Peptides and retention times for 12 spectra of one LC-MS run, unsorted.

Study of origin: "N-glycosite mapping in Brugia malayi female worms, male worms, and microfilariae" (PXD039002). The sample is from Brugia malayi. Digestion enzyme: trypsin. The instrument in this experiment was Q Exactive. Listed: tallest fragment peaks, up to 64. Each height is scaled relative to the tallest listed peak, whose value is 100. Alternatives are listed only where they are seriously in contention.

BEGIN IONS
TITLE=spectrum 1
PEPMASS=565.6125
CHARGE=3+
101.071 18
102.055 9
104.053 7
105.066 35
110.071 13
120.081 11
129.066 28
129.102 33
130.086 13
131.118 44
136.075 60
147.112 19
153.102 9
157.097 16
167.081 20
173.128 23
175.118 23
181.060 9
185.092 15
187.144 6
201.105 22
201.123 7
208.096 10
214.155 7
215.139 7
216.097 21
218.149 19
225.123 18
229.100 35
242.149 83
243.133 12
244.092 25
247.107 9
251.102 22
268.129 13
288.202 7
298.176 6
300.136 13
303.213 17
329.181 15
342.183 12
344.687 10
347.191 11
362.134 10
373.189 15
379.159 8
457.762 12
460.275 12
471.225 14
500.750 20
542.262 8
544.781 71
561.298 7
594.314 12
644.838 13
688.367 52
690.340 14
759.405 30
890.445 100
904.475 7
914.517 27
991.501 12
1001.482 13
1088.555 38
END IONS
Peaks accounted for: 175.118: y1, 303.213: y2, 561.298: y4, 690.340: y5, 904.475: y7, 991.501: y8, 1088.555: y9, 544.781: y9++, 594.314: y10++, 644.838: y11++, 129.066: b2, 244.092: b3, 101.071: a2, 216.097: a3, 298.176: int TVP, 102.055: imm. E, 136.075: imm. Y
Hits:
#1 AGDYTVPSTIEEEKR - near certain, 99%
Probable second peptide in the scan: IQMAPMIEAK/2 at m/z 566.30, with 147.112: y1, 218.149: y2, 242.149: b2, 347.191: y3, 373.189: b3, 460.275: y4, 688.367: y6, 759.405: y7, 890.445: y8
tR = 128.3 min

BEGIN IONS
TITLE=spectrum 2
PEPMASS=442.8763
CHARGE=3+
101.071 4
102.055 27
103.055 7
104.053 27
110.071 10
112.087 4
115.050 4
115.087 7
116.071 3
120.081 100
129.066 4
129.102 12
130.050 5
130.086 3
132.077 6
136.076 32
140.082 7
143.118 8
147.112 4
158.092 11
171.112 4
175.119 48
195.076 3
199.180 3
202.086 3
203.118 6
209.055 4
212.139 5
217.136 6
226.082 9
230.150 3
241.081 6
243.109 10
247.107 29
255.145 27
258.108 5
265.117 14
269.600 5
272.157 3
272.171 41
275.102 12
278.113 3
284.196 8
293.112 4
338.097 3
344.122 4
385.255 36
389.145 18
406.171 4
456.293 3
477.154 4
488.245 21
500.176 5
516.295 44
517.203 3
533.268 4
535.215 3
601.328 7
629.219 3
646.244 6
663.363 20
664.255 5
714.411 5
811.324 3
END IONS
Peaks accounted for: 175.119: y1, 272.171: y2, 385.255: y3, 516.295: y4, 663.363: y5, 293.112: b2, 535.215: b4, 664.255: b5, 811.324: b6, 158.092: y1-NH3, 255.145: y2-NH3, 275.102: b2-H2O, 389.145: b3-H2O, 517.203: b4-H2O, 646.244: b5-H2O, 102.055: a1, 265.117: a2, 243.109: int NQ, 258.108: int QE, 278.113: int YN, 406.171: int YNQ, 101.071: imm. Q, 104.053: imm. M, 112.087: imm. R-NH3, 120.081: imm. F, 136.076: imm. Y
Hits:
#1 EYNQEFMLPR - near certain, 99%
Probable second peptide in the scan: GLILPTDR/2 at m/z 442.76, with 171.112: b2, 284.196: b3, 488.245: y4, 601.328: y5, 714.411: y6
tR = 131.6 min

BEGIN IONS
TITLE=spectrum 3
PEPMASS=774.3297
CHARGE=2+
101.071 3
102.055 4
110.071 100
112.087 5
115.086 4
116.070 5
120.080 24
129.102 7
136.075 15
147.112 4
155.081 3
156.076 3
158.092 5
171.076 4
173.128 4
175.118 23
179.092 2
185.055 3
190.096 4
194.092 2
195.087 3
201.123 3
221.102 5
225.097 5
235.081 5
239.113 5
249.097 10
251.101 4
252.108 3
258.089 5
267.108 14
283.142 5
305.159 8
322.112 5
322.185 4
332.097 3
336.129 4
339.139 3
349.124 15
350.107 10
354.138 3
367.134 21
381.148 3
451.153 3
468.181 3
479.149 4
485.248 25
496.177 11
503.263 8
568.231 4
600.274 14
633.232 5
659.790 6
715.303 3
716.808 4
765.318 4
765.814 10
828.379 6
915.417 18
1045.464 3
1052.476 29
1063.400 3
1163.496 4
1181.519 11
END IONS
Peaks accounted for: 175.118: y1, 322.185: y2, 485.248: y3, 600.274: y4, 715.303: y5, 828.379: y6, 915.417: y7, 1052.476: y8, 1181.519: y9, 659.790: y10++, 716.808: y11++, 367.134: b3, 496.177: b4, 633.232: b5, 1063.400: b9, 158.092: y1-NH3, 305.159: y2-NH3, 1163.496: y9-H2O, 349.124: b3-H2O, 350.107: b3-NH3, 479.149: b4-NH3, 339.139: a3, 468.181: a4, 765.318: precursor-H2O++, 765.814: precursor-NH3++, 173.128: int SL-CO, 201.123: int SL, 225.097: int HS, 239.113: int HE-CO, 249.097: int HE-H2O, 252.108: int NH, 267.108: int HE, 336.129: int EHS-H2O, 354.138: int EHS, 381.148: int NHE, 102.055: imm. E, 110.071: imm. H, 112.087: imm. R-NH3, 120.080: imm. F, 136.075: imm. Y
Hits:
#1 DNHEHSLDDYFR - near certain, 99%
tR = 146.4 min

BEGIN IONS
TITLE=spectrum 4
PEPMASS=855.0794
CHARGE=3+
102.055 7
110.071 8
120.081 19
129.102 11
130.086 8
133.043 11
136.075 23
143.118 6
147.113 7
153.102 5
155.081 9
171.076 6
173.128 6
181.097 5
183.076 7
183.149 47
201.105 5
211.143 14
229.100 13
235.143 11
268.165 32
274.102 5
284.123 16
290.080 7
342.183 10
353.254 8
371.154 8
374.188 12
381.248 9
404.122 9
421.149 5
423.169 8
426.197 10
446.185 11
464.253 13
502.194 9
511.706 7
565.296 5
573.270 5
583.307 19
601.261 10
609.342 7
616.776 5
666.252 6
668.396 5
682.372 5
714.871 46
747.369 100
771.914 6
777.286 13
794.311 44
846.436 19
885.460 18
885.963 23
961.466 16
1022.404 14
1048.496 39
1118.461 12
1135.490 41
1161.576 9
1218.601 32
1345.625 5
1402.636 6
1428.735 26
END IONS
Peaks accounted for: 147.113: y1, 464.253: y4, 747.369: y7, 374.188: y7++, 846.436: y8, 961.466: y9, 1048.496: y10, 1161.576: y11, 1218.601: y12, 1428.735: y14, 714.871: y14++, 885.460: y17++, 423.169: b3, 666.252: b5, 794.311: b6, 1022.404: b8, 1135.490: b9, 1345.625: b11, 1402.636: b12, 129.102: y1-H2O, 130.086: y1-NH3, 777.286: b6-NH3, 1118.461: b9-NH3, 235.143: a2, 155.081: int PG, 183.149: int LP-CO, 201.105: int PM-CO, 211.143: int LP, 229.100: int PM, 268.165: int PIG, 274.102: int GES, 284.123: int PGE, 290.080: int C(+57.02)E, 342.183: int PML, 371.154: int PGES, 381.248: int LPIG, 404.122: int C(+57.02)EN, 502.194: int PGESM, 583.307: int PIGLSD, 601.261: int PGESMV, 609.342: int PMLPIG, 102.055: imm. E, 133.043: imm. C(cam), 136.075: imm. Y, 885.963: y17++ isotope
Hits:
#1 VYC(+57.02)ENQPMLPIGLSDVPGESMVK - near certain, 99%
tR = 149.9 min

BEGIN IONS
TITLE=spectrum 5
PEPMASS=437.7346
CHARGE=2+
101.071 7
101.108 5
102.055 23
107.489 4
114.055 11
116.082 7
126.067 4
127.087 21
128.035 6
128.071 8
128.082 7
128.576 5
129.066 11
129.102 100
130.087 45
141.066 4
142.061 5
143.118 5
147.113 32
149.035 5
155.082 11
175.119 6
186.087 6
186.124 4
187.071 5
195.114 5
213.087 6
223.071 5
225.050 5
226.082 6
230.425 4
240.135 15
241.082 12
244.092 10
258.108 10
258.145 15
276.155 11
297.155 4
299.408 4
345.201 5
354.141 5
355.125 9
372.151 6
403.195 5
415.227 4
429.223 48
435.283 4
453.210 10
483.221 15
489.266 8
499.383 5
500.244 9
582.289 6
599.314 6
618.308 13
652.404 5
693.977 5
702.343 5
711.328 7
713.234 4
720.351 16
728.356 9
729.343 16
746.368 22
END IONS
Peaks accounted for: 147.113: y1, 276.155: y2, 489.266: y4, 618.308: y5, 746.368: y6, 500.244: b4, 599.314: b5, 728.356: b6, 129.102: y1-H2O, 130.087: y1-NH3, 258.145: y2-H2O, 729.343: y6-NH3, 240.135: b2-NH3, 483.221: b4-NH3, 582.289: b5-NH3, 711.328: b6-NH3, 101.108: a1, 429.223: precursor-NH3++, 226.082: int EN-H2O, 244.092: int EN, 258.108: int QE, 354.141: int QEN-H2O, 372.151: int QEN, 101.071: imm. Q, 102.055: imm. E
Hits:
#1 KQENVEK - near certain, 99%
tR = 5.4 min

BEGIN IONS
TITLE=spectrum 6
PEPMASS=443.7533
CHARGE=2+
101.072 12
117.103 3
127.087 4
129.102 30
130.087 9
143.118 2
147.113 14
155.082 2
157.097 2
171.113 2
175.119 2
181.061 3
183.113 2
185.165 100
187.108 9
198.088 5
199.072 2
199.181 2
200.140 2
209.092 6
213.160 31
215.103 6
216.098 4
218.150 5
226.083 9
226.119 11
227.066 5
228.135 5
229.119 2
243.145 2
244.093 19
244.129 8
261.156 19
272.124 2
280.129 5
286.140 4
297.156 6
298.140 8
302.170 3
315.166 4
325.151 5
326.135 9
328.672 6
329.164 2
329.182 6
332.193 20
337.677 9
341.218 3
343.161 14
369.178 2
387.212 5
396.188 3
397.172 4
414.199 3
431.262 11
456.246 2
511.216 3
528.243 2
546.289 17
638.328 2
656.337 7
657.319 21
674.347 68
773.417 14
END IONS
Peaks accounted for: 147.113: y1, 261.156: y2, 332.193: y3, 431.262: y4, 546.289: y5, 674.347: y6, 337.677: y6++, 773.417: y7, 387.212: y7++, 213.160: b2, 341.218: b3, 456.246: b4, 129.102: y1-H2O, 130.087: y1-NH3, 243.145: y2-H2O, 244.129: y2-NH3, 315.166: y3-NH3, 656.337: y6-H2O, 657.319: y6-NH3, 328.672: y6-H2O++, 329.164: y6-NH3++, 185.165: a2, 143.118: int VA-CO, 171.113: int VA, 187.108: int DV-CO, 200.140: int VQ-CO, 215.103: int DV, 216.098: int QD-CO, 228.135: int VQ, 244.093: int QD, 286.140: int DVA, 343.161: int VQD, 414.199: int QDVA, 101.072: imm. Q
Hits:
#1 LVQDVANK - near certain, 99%
tR = 95.2 min

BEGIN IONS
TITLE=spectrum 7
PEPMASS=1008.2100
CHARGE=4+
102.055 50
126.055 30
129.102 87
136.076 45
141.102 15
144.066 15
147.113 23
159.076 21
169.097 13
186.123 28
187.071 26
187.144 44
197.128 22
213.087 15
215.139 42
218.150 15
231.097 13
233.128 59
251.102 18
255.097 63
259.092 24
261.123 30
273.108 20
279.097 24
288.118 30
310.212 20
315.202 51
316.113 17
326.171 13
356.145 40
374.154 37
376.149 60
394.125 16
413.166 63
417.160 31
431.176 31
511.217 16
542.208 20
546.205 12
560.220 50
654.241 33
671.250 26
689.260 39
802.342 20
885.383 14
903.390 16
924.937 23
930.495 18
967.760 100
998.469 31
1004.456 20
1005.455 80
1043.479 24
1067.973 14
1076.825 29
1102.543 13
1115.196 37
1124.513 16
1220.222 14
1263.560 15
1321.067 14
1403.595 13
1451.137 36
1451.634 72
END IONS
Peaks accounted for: 147.113: y1, 218.150: y2, 315.202: y3, 930.495: y10, 1102.543: y12, 1067.973: y23++, 1124.513: y24++, 1263.560: y26++, 1321.067: y27++, 1451.137: y29++, 967.760: y29+++, 1005.455: y30+++, 1076.825: y32+++, 144.066: b1, 273.108: b2, 374.154: b3, 431.176: b4, 560.220: b5, 689.260: b6, 802.342: b7, 903.390: b8, 129.102: y1-H2O, 255.097: b2-H2O, 356.145: b3-H2O, 413.166: b4-H2O, 542.208: b5-H2O, 671.250: b6-H2O, 885.383: b8-H2O, 998.469: b9-H2O, 141.102: int PA-CO, 159.076: int TG, 169.097: int PA, 186.123: int GK, 187.071: int GE, 187.144: int IT-CO, 197.128: int IT-H2O, 213.087: int ET-H2O, 215.139: int IT, 231.097: int ET, 233.128: int PY-CO, 251.102: int YD-CO, 259.092: int EE, 261.123: int PY, 279.097: int YD, 288.118: int ETG, 316.113: int GEE, 376.149: int PYD, 394.125: int DYD, 417.160: int ETGE, 654.241: int PYDYD, 102.055: imm. E, 136.076: imm. Y, 1451.634: y29++ isotope
Hits:
#1 (+42.01)-TETGEEITLLPYDYDIGDDGGGKDTETGDGTSNAGKPAK - near certain, 99%
tR = 147.1 min

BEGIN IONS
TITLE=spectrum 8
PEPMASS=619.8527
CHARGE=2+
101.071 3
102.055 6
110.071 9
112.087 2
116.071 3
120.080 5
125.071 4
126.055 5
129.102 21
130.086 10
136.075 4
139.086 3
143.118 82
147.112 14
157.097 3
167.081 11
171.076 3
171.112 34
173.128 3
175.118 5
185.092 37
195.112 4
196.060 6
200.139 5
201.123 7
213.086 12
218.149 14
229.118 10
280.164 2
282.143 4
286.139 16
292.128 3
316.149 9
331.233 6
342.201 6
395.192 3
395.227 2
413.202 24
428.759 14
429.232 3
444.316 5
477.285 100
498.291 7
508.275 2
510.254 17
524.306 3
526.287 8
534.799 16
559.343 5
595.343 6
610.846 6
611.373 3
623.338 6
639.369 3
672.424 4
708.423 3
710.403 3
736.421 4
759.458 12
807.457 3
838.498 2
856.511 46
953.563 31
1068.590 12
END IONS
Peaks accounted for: 147.112: y1, 218.149: y2, 331.233: y3, 444.316: y4, 559.343: y5, 672.424: y6, 759.458: y7, 856.511: y8, 428.759: y8++, 953.563: y9, 477.285: y9++, 1068.590: y10, 534.799: y10++, 171.112: b2, 286.139: b3, 129.102: y1-H2O, 130.086: y1-NH3, 200.139: y2-H2O, 201.123: y2-NH3, 838.498: y8-H2O, 526.287: y10-NH3++, 143.118: a2, 610.846: precursor-H2O++, 157.097: int PS-CO, 167.081: int PS-H2O, 185.092: int PS, 195.112: int PP, 213.086: int DP, 229.118: int ID, 282.143: int PPS, 316.149: int SLD, 342.201: int LDL, 395.227: int PPSL, 413.202: int PSLD, 429.232: int SLDL, 510.254: int PPSLD, 623.338: int PPSLDL, 639.369: int PSLDLL
Hits:
#1 GIDPPSLDLLAK - near certain, 99%
tR = 144.0 min

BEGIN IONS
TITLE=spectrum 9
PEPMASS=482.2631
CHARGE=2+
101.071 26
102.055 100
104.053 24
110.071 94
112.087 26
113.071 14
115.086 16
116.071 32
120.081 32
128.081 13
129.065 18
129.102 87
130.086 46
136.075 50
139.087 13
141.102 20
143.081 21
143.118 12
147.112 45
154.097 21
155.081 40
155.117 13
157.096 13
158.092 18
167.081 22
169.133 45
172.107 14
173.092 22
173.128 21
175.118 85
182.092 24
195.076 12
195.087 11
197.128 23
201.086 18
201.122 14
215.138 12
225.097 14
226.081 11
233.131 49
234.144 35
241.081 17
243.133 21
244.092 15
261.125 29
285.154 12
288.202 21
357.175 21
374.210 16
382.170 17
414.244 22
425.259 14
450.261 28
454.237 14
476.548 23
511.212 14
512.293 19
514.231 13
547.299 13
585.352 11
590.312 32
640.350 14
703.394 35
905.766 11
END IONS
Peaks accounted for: 147.112: y1, 234.144: y2, 590.312: y5, 703.394: y6, 261.125: b2, 374.210: b3, 129.102: y1-H2O, 130.086: y1-NH3, 197.128: b2-CH4SO, 233.131: a2, 450.261: precursor-CH4SO++, 102.055: imm. E, 104.053: imm. M
Hits:
#1 M(+15.99)LIENLSK - near certain, 98%
tR = 128.7 min

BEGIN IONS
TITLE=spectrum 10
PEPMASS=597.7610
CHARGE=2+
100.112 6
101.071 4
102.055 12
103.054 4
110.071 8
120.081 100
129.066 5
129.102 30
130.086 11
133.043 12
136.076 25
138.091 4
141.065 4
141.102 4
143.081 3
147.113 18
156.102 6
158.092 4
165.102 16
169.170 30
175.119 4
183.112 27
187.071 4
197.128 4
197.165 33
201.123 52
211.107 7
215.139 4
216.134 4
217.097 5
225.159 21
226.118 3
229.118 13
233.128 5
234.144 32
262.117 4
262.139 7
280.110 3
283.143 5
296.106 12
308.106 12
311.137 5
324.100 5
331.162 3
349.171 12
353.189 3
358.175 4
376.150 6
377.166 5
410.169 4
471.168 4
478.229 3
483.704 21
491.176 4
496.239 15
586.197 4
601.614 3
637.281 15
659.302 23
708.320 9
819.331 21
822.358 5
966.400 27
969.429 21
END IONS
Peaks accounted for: 147.113: y1, 234.144: y2, 349.171: y3, 496.239: y4, 659.302: y5, 819.331: y6, 410.169: y6++, 966.400: y7, 483.704: y7++, 229.118: b2, 129.102: y1-H2O, 130.086: y1-NH3, 216.134: y2-H2O, 331.162: y3-H2O, 478.229: y4-H2O, 211.107: b2-H2O, 358.175: b3-H2O, 102.055: a1, 201.123: a2, 280.110: int FC(+57.02)-CO, 283.143: int YF-CO, 296.106: int C(+57.02)Y-CO, 308.106: int FC(+57.02), 311.137: int YF, 324.100: int C(+57.02)Y, 471.168: int FC(+57.02)Y, 586.197: int C(+57.02)YFD, 120.081: imm. F, 133.043: imm. C(cam), 136.076: imm. Y
Hits:
#1 EVFC(+57.02)YFDSK - near certain, 99%
tR = 131.7 min

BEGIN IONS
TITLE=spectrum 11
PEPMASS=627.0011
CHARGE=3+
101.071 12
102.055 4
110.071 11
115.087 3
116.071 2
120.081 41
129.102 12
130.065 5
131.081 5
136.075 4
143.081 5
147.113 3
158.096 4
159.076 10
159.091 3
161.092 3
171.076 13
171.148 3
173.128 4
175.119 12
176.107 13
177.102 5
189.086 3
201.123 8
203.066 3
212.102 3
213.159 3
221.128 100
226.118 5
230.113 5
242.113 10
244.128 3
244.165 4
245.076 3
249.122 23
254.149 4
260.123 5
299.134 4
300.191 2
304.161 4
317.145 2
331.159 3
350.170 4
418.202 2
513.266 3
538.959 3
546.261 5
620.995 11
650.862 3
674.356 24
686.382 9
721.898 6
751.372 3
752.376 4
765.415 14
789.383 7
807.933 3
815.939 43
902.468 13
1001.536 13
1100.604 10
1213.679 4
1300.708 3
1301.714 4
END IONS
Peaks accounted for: 175.119: y1, 304.161: y2, 418.202: y3, 546.261: y4, 674.356: y5, 789.383: y6, 902.468: y7, 1001.536: y8, 1100.604: y9, 1213.679: y10, 1300.708: y11, 650.862: y11++, 686.382: y12++, 721.898: y13++, 765.415: y14++, 815.939: y15++, 249.122: b2, 350.170: b3, 221.128: a2, 620.995: precursor-H2O+++, 115.087: int AA-CO, 131.081: int SA-CO, 143.081: int AA, 159.076: int SA, 161.092: int TS-CO, 171.076: int TS-H2O, 173.128: int SL-CO, 189.086: int TS, 201.123: int SL, 212.102: int SAA-H2O, 213.159: int LV, 230.113: int SAA, 242.113: int TSA-H2O, 244.128: int DK, 260.123: int TSA, 300.191: int SLV, 317.145: int SAAS, 331.159: int TSAA, 101.071: imm. Q, 102.055: imm. E, 120.081: imm. F, 1301.714: y11 isotope
Hits:
#1 TFTSAASLVVLDKQNER - near certain, 99%
tR = 149.3 min

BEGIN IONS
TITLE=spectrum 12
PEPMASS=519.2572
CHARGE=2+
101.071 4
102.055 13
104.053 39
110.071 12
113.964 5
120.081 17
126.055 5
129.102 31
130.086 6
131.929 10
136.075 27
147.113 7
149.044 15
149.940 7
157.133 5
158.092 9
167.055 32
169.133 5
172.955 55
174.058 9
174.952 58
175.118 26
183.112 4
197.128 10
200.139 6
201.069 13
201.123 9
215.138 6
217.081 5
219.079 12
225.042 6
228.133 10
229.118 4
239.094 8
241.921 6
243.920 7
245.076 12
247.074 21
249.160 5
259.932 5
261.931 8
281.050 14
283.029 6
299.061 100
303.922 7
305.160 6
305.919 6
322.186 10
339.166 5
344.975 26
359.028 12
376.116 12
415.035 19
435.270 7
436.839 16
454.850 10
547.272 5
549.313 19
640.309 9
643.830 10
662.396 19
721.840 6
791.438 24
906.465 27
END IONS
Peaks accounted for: 175.118: y1, 322.186: y2, 435.270: y3, 549.313: y4, 662.396: y5, 791.438: y6, 906.465: y7, 247.074: b2, 376.116: b3, 158.092: y1-NH3, 305.160: y2-NH3, 219.079: a2, 102.055: imm. E, 104.053: imm. M, 120.081: imm. F
Hits:
#1 MDELNLFR - near certain, 99%
tR = 142.7 min